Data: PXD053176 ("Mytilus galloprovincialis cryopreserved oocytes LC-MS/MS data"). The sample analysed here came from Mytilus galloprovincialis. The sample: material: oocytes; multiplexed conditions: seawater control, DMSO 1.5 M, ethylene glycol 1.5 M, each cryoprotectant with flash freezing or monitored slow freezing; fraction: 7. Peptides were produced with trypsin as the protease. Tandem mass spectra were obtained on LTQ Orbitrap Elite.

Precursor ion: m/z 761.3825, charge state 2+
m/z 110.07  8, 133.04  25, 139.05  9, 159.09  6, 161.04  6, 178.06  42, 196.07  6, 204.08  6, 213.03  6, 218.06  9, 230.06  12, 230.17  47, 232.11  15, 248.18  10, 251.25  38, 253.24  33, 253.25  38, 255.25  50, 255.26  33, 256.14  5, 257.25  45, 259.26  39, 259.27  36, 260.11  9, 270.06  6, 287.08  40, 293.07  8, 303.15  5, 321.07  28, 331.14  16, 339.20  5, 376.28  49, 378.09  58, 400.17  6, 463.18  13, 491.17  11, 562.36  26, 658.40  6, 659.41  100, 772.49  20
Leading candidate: C[+57.0215]C[+57.0215]GLC[+57.0215]VLPWK[+229.1629], secure
Chemical formula: C64[13C]4H109N16[15N]O16S3 | Calculated mass: 1520.7505 Da | Error: -0.0 ppm | Backbone bonds with an ion: 7 of 9 | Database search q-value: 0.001 | Protein: Synaptosomal-associated protein (MGAL_10B074898, A0A8B6G963) | Neutral mass: 1520.750 Da
Peak annotations: [(659.41, "y3"), (378.09, "b3"), (376.28, "y1"), (230.17, "tag ion"), (321.07, "b2"), (562.36, "y2"), (133.04, "a1"), (772.49, "y4"), (331.14, "int(C[+57.0215]GL)"), (463.18, "a4"), (491.17, "b4"), (293.07, "a2"), (159.09, "imm W")]